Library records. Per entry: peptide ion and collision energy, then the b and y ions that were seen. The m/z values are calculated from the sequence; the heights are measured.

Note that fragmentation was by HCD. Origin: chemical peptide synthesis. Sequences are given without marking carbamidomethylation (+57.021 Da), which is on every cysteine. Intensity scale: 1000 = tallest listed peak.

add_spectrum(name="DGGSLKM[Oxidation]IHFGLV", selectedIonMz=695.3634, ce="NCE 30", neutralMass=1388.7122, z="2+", peaks=[(118.086, 22, "y1"), (173.056, 104, "b2"), (230.077, 151, "b3"), (231.170, 232, "y2"), (288.192, 53, "y3"), (317.109, 302, "b4"), (353.165, 55, "b7++"), (430.193, 114, "b5"), (435.260, 189, "y4"), (478.237, 618, "b9++"), (480.770, 50, "y8++"), (551.771, 233, "b10++"), (558.288, 71, "b6"), (572.319, 330, "y5"), (580.282, 1000, "b11++"), (636.824, 309, "b12++"), (685.403, 50, "y6"), (705.324, 132, "b7"), (818.408, 337, "b8"), (832.439, 218, "y7"), (955.467, 290, "b9"), (960.534, 201, "y8"), (1073.618, 63, "y9")])

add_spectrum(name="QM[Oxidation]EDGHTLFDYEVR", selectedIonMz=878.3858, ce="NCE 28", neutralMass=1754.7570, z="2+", peaks=[(175.119, 342, "y1"), (274.187, 659, "y2"), (276.101, 113, "b2"), (403.230, 137, "y3"), (405.144, 161, "b3"), (566.293, 968, "y4"), (590.293, 141, "y9++"), (618.804, 170, "y10++"), (676.318, 116, "y11++"), (681.320, 365, "y5"), (714.251, 43, "b6"), (740.839, 144, "y12++"), (814.357, 130, "y13++"), (828.389, 940, "y6"), (928.383, 42, "b8"), (941.473, 683, "y7"), (1042.520, 1000, "y8"), (1179.579, 225, "y9"), (1190.478, 37, "b10"), (1236.601, 396, "y10"), (1351.628, 233, "y11"), (1480.670, 250, "y12")])

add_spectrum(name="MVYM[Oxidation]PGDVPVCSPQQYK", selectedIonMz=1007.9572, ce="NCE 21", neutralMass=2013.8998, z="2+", peaks=[(147.113, 28, "y1"), (231.116, 52, "b2"), (310.176, 61, "y2"), (394.180, 256, "b3"), (438.235, 29, "y3"), (541.215, 670, "b4"), (638.268, 19, "b5"), (663.346, 135, "y5"), (695.289, 19, "b6"), (737.853, 366, "y13++"), (750.378, 105, "y6"), (810.316, 120, "b7"), (811.371, 229, "y14++"), (892.903, 282, "y15++"), (909.384, 524, "b8"), (910.409, 308, "y7"), (942.437, 8, "y16++"), (1006.437, 6, "b9"), (1009.477, 24, "y8"), (1105.506, 54, "b10"), (1106.530, 1000, "y9"), (1205.598, 156, "y10"), (1265.536, 30, "b11"), (1320.625, 35, "y11"), (1352.568, 30, "b12"), (1377.647, 34, "y12"), (1474.699, 819, "y13"), (1621.735, 24, "y14"), (1705.738, 10, "b15"), (1784.798, 8, "y15")])

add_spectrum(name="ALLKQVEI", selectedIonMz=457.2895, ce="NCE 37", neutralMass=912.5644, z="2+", peaks=[(132.102, 1000, "y1"), (185.128, 757, "b2"), (261.145, 39, "y2"), (298.213, 180, "b3"), (360.213, 17, "y3"), (426.307, 169, "b4"), (488.271, 37, "y4"), (554.366, 769, "b5"), (616.366, 143, "y5"), (653.434, 239, "b6"), (729.451, 63, "y6"), (782.477, 47, "b7")])

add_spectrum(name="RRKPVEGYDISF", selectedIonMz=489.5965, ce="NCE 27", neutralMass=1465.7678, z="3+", peaks=[(166.086, 381, "y1"), (253.118, 235, "y2"), (313.210, 4, "b2"), (383.738, 20, "b6++"), (412.248, 5, "b7++"), (493.780, 13, "b8++"), (551.294, 1000, "b9++"), (607.836, 556, "b10++"), (651.352, 467, "b11++")])

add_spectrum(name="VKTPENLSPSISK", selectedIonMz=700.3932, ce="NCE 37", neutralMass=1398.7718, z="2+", peaks=[(147.113, 528, "y1"), (228.171, 881, "b2"), (234.145, 654, "y2"), (329.218, 604, "b3"), (531.314, 1000, "y5"), (536.288, 366, "y10++"), (618.346, 670, "y6"), (845.473, 326, "y8"), (1071.568, 936, "y10"), (1172.616, 338, "y11")])